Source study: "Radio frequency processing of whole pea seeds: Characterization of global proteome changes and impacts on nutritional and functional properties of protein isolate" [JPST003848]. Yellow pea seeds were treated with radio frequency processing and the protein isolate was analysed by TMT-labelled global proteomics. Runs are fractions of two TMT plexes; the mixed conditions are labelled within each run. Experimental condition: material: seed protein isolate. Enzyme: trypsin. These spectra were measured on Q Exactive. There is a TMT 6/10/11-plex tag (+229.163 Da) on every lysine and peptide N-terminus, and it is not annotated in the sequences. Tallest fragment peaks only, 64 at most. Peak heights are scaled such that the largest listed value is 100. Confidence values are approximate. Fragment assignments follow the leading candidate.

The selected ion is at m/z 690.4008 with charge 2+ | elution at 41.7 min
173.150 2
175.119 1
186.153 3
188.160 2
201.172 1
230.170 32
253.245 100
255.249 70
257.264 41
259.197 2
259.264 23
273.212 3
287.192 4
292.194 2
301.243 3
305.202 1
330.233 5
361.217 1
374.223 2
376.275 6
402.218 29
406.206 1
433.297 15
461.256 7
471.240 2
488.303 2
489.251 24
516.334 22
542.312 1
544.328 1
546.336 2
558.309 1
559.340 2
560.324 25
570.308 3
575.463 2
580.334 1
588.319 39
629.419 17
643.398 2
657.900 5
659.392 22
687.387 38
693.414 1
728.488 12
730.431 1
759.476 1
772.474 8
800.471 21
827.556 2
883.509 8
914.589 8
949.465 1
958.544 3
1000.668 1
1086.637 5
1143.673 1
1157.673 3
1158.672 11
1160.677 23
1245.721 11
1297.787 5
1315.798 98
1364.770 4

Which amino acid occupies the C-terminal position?
K (lysine).

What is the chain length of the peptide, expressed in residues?
9 residues long.

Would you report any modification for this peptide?
Yes. The peptide carries the following: oxidation on M7.

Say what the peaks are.
intact tag 230.170
a1 259.197
b1 287.192
a2 374.223
y1 376.275
b2 402.218
y2 433.297
a3 461.256
b3-H2O 471.240
b3 489.251
y3-CH4SO 516.334
a4 560.324
b4-H2O 570.308
y3 580.334
b4 588.319
y4-CH4SO 629.419
a5 659.392
b5 687.387
y4 693.414
y5-CH4SO 728.488
a6 772.474
b6 800.471
y6-CH4SO 827.556
b7-CH4SO 883.509
y7-CH4SO 914.589

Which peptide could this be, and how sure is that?
GDSVVLM(ox)GK
Posterior probability: 99%

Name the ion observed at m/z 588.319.
The ion at m/z 588.319 is b4, corresponding to the first 4 residues (GDSV), charge 1+.

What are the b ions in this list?
b1, b2, b3, b4, b5 and b6.

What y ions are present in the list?
y1, y2, y3 and y4.

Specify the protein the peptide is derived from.
60s acidic ribosomal protein P2 (KIW84_032598, A0A9D5B233, Pisum sativum), residues 512 to 520; the same sequence is also encoded elsewhere (other genes: 4).